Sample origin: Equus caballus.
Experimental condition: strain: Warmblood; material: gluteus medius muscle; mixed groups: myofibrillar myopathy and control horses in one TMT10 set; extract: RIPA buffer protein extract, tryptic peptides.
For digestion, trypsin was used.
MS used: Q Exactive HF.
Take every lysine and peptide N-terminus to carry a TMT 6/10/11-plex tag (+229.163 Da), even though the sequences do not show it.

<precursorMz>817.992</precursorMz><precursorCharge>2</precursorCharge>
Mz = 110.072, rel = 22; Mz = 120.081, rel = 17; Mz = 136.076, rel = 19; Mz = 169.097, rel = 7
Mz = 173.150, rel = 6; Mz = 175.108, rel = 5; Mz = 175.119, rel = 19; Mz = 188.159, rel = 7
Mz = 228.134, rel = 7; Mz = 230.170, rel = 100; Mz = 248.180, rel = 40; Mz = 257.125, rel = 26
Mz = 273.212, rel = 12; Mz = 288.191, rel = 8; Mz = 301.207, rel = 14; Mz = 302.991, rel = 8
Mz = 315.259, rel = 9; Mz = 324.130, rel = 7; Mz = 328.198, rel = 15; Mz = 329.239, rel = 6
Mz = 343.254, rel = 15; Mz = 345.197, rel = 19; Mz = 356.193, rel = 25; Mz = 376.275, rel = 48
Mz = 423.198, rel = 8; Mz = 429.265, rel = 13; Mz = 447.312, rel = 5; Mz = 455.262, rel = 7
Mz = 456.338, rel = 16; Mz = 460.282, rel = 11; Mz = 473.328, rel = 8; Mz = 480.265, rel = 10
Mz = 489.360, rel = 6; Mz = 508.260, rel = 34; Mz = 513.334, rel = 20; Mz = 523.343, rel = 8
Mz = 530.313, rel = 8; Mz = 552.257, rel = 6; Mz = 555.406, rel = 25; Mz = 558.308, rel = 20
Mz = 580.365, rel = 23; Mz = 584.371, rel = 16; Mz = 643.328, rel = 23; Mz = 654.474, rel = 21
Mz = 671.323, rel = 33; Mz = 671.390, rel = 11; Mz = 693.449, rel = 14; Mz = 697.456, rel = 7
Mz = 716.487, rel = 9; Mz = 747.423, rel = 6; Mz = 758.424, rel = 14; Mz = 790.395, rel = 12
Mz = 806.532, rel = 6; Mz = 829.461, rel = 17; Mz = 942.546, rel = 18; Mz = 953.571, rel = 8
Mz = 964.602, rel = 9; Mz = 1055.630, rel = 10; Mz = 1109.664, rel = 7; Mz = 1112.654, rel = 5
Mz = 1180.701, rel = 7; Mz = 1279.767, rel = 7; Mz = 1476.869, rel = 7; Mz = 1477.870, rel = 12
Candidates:
1. AQELSALLGFK 0.99
PTMs: only the fixed ones
Calculated monoisotopic mass: 1633.9809 Da
Intensity explained: 38%
Backbone bonds with an ion: 10 of 10
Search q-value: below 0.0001
From protein: Haloacid dehalogenase-like hydrolase domain-containing 5 (HDHD5, A0A5F5PVW1)
What each peak is:
Mz = 110.072, rel = 22, annotation = ?; Mz = 120.081, rel = 17, annotation = imm(F); Mz = 136.076, rel = 19, annotation = ?; Mz = 169.097, rel = 7, annotation = ?
Mz = 173.150, rel = 6, annotation = ?; Mz = 175.108, rel = 5, annotation = ?; Mz = 175.119, rel = 19, annotation = ?; Mz = 188.159, rel = 7, annotation = ?
Mz = 228.134, rel = 7, annotation = ?; Mz = 230.170, rel = 100, annotation = intact tag; Mz = 248.180, rel = 40, annotation = ?; Mz = 257.125, rel = 26, annotation = ?
Mz = 273.212, rel = 12, annotation = a1; Mz = 288.191, rel = 8, annotation = ?; Mz = 301.207, rel = 14, annotation = b1; Mz = 302.991, rel = 8, annotation = ?
Mz = 315.259, rel = 9, annotation = ?; Mz = 324.130, rel = 7, annotation = ?; Mz = 328.198, rel = 15, annotation = ?; Mz = 329.239, rel = 6, annotation = ?
Mz = 343.254, rel = 15, annotation = ?; Mz = 345.197, rel = 19, annotation = ?; Mz = 356.193, rel = 25, annotation = ?; Mz = 376.275, rel = 48, annotation = y1
Mz = 423.198, rel = 8, annotation = ?; Mz = 429.265, rel = 13, annotation = b2; Mz = 447.312, rel = 5, annotation = ?; Mz = 455.262, rel = 7, annotation = ?
Mz = 456.338, rel = 16, annotation = ?; Mz = 460.282, rel = 11, annotation = ?; Mz = 473.328, rel = 8, annotation = ?; Mz = 480.265, rel = 10, annotation = ?
Mz = 489.360, rel = 6, annotation = ?; Mz = 508.260, rel = 34, annotation = ?; Mz = 513.334, rel = 20, annotation = ?; Mz = 523.343, rel = 8, annotation = y2
Mz = 530.313, rel = 8, annotation = a3; Mz = 552.257, rel = 6, annotation = ?; Mz = 555.406, rel = 25, annotation = ?; Mz = 558.308, rel = 20, annotation = b3
Mz = 580.365, rel = 23, annotation = y3; Mz = 584.371, rel = 16, annotation = ?; Mz = 643.328, rel = 23, annotation = ?; Mz = 654.474, rel = 21, annotation = ?
Mz = 671.323, rel = 33, annotation = ?; Mz = 671.390, rel = 11, annotation = b4; Mz = 693.449, rel = 14, annotation = y4; Mz = 697.456, rel = 7, annotation = ?
Mz = 716.487, rel = 9, annotation = ?; Mz = 747.423, rel = 6, annotation = ?; Mz = 758.424, rel = 14, annotation = b5; Mz = 790.395, rel = 12, annotation = ?
Mz = 806.532, rel = 6, annotation = y5; Mz = 829.461, rel = 17, annotation = b6; Mz = 942.546, rel = 18, annotation = b7; Mz = 953.571, rel = 8, annotation = ?
Mz = 964.602, rel = 9, annotation = y7; Mz = 1055.630, rel = 10, annotation = b8; Mz = 1109.664, rel = 7, annotation = ?; Mz = 1112.654, rel = 5, annotation = b9
Mz = 1180.701, rel = 7, annotation = ?; Mz = 1279.767, rel = 7, annotation = ?; Mz = 1476.869, rel = 7, annotation = ?; Mz = 1477.870, rel = 12, annotation = ?